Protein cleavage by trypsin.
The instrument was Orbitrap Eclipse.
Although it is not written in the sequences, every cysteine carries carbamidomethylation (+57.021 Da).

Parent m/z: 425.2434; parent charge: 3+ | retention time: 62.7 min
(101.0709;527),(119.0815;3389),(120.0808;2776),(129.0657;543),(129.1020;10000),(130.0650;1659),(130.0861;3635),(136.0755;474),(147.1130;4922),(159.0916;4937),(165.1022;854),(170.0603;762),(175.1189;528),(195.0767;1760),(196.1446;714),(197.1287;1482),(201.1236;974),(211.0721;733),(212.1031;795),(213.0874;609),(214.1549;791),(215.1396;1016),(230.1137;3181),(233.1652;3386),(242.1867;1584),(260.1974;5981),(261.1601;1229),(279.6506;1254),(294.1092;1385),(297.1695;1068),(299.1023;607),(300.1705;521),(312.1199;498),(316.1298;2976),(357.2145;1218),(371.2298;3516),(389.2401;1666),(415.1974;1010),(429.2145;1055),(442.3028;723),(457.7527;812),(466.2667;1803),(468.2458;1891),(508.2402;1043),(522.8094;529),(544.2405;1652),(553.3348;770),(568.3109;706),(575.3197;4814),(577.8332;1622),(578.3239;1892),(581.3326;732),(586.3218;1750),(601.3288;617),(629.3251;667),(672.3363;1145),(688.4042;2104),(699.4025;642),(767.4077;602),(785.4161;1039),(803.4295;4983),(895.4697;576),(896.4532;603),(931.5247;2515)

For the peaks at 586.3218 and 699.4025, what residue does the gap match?
The difference is 113.0807, which corresponds to leucine or isoleucine (L/I), residue mass 113.0841.

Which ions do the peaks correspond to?
y1 +K 147.11; y2 +I 260.20; y3 +E 389.24; y4 +W 575.32; y5 +I 688.40; y6 +D 803.43; y7 +K 931.52; y7^2+ 466.27; y8^2+ +I 522.81; b2 +TQ 230.11; b5 +IKD 586.32; b6 +I 699.40; y1-H2O 129.10; y1-NH3 130.09; y2-H2O 242.19; y3-H2O 371.23; y4-NH3^2+ 279.65; y6-H2O 785.42; y7-NH3^2+ 457.75; y9-H2O^2+ 577.83; y9-NH3^2+ 578.32; b2-H2O 212.10; b2-NH3 213.09; b5-H2O 568.31; int. IW 300.17; int. WE 316.13; int. IKD 357.21; int. DIW 415.20; int. IWE 429.21; int. DIWE 544.24; imm. Q 101.07; imm. W 159.09

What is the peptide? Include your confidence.
TQIKDIWEIK, probability 99%

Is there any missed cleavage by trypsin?
Cleavage was missed after K4, for a total of 1.

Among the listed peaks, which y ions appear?
y1, y2, y3, y4, y5, y6, y7 and y8.